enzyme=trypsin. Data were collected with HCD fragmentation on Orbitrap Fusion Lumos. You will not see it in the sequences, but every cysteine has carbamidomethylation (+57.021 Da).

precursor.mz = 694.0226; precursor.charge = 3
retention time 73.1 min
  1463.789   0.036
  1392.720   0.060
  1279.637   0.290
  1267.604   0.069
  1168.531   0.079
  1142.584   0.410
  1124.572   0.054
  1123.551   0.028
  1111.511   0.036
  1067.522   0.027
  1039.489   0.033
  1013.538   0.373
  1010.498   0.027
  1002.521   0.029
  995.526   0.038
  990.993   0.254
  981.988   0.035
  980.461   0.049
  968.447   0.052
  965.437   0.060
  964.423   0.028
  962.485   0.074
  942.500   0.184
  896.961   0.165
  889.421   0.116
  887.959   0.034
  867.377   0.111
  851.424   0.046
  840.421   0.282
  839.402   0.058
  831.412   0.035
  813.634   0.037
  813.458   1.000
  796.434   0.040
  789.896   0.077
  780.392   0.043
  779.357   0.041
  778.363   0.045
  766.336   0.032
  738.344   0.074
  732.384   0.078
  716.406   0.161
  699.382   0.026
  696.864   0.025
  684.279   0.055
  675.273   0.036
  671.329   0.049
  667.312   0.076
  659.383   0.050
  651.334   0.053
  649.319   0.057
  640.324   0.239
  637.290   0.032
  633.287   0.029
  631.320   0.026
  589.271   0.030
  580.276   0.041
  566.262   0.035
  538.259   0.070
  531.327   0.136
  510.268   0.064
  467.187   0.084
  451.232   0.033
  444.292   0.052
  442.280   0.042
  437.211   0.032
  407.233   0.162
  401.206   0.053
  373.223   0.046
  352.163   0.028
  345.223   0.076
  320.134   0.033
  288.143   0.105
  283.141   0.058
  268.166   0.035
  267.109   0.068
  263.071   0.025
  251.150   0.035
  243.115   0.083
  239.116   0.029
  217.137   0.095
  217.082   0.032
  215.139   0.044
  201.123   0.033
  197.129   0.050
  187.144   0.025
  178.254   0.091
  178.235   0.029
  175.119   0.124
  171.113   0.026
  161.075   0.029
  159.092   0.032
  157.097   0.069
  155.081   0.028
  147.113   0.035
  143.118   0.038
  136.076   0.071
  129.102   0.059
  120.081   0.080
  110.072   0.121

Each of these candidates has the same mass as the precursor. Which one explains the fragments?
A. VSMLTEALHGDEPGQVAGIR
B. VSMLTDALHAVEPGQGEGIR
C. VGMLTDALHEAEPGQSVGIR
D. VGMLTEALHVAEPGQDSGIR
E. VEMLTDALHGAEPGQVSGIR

Answer: C
Looking at matched b and y ions, we get 3 for A, 4 for B, 24 for C, 9 for D and 13 for E.

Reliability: 0.99
Fragment ions: 110.072 = immonium H, 129.102 = a2, 143.118 = int. GI-CO, 155.081 = int. PG, 157.097 = b2, 171.113 = int. GI, 175.119 = y1, 187.144 = int. LT-CO, 197.129 = int. LT-H2O, 215.139 = int. LT, 217.082 = int. TD, 239.116 = int. HE-CO, 251.150 = int. LH, 267.109 = int. HE, 283.141 = int. PGQ, 345.223 = y3, 401.206 = int. LTDA, 407.233 = y8^2, 437.211 = int. DALH, 444.292 = y4, 451.232 = int. ALHE, 467.187 = int. HEAE, 531.327 = y5, 631.320 = y12-H2O^2, 640.324 = y12^2, 659.383 = y6, 696.864 = y13^2, 699.382 = y7-NH3, 716.406 = y7, 732.384 = y14^2, 789.896 = y15^2, 796.434 = y8-NH3, 813.458 = y8, 831.412 = y16-H2O^2, 840.421 = y16^2, 887.959 = y17-H2O^2, 896.961 = y17^2, 942.500 = y9, 962.485 = y18^2, 981.988 = y19-H2O^2, 990.993 = y19^2, 995.526 = y10-H2O, 1013.538 = y10, 1067.522 = b10, 1124.572 = y11-H2O, 1142.584 = y11, 1267.604 = b12, 1279.637 = y12, 1392.720 = y13